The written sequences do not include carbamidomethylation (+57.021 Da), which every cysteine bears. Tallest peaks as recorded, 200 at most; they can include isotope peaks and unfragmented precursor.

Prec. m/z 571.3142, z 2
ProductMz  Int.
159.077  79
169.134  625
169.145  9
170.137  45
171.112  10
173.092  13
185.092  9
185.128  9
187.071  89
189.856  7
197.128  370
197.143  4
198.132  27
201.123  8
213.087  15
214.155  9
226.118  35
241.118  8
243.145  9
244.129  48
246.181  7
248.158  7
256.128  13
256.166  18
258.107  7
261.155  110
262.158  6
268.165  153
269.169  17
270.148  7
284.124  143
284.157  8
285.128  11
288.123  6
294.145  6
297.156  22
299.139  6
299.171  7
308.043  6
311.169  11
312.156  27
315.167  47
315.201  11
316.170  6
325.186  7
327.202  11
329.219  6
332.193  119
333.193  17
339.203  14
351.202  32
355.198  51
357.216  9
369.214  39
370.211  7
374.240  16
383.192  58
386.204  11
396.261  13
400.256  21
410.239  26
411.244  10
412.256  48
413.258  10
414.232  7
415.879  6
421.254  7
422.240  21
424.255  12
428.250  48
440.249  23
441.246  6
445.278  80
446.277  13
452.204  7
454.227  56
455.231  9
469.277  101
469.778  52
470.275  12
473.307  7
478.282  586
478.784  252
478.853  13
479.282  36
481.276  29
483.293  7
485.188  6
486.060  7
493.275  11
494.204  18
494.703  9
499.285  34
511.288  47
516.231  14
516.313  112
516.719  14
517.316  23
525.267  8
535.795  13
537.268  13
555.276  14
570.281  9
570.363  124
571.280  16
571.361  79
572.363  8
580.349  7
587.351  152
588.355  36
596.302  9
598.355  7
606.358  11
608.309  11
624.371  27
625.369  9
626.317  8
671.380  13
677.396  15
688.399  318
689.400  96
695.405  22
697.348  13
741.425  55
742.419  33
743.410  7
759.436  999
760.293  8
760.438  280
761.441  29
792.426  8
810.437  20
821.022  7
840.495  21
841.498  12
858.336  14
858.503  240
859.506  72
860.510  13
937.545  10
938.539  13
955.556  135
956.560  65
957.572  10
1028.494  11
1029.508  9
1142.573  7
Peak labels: y2 +NK (261.155) | y3 +A (332.193) | y4 +L (445.278) | y5 +A (516.313) | y6 +A (587.351) | y7 +T (688.399) | y8 +A (759.436) | y9 +V (858.503) | y10 +P (955.556) | y10^2 (478.282) | y11^2 +D (535.795) | b2 +AD (187.071) | b3 +P (284.124) | b4 +V (383.192) | b5 +A (454.227) | b6 +T (555.276) | b7 +A (626.317) | b8 +A (697.348) | b9 +L (810.437) | y2-18 (243.145) | y2-17 (244.129) | y3-17 (315.167) | y4-17 (428.250) | y5-17 (499.285) | y8-18 (741.425) | y9-18 (840.495) | y10-18 (937.545) | y10-18^2 (469.277) | b6-18 (537.268) | b7-18 (608.309) | b9-18 (792.426) | a2 (159.077) | a3 (256.128) | a4 (355.198) | internal-PV-28 (169.134) | internal-VA (171.112) | internal-AT (173.092) | internal-DP-28 (185.092) | internal-AL (185.128) | internal-PV (197.128) | internal-DP (213.087) | internal-AAL (256.166) | internal-PVA (268.165) | internal-LAN (299.171) | internal-DPV (312.156) | internal-AALA (327.202) | internal-TAAL (357.216) | internal-PVAT (369.214) | internal-ALAN (370.211) | internal-PVATA (440.249) | internal-PVATAA (511.288) | internal-PV-28 M+1 (170.137) | internal-PV M+1 (198.132) | y2 M+1 (262.158) | internal-PVA M+1 (269.169) | b3 M+1 (285.128) | y3-17 M+1 (316.170) | y3 M+1 (333.193) | y4 M+1 (446.277) | b5 M+1 (455.231) | y10-18^2 M+1 (469.778) | y10^2 M+1 (478.784) | y10^2 M+2 (479.282) | y5 M+1 (517.316) | y6 M+1 (588.355) | y7 M+1 (689.400) | y8 M+1 (760.438) | y8 M+2 (761.441) | y9-18 M+1 (841.498) | y9 M+1 (859.506) | y9 M+2 (860.510) | y10 M+1 (956.560)
Interpretation: ADPVATAALANK
Certainty: confident
Other contenders: nothing close
Mods: none
Calculated monoisotopic mass: 1140.6139 Da
Error: -0.0 ppm
Intensity explained: 85%
Bonds covered: 10 of 11
Protein's organism: Aquifex aeolicus

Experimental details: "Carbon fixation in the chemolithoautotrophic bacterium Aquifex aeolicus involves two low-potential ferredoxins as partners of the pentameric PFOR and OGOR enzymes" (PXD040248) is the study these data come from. The analysed material came from Aquifex aeolicus. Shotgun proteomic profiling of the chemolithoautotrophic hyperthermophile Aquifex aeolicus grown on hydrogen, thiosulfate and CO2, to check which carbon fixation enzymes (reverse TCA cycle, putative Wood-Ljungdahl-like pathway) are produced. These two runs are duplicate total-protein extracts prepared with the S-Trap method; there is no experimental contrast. Conditions of this sample: strain: VF5; material: cells; medium: SME mineral medium with H2/CO2 and thiosulfate; time: late exponential phase; extract: soluble fraction. Enzyme: trypsin. MS/MS on Q Exactive, fragmentation by HCD.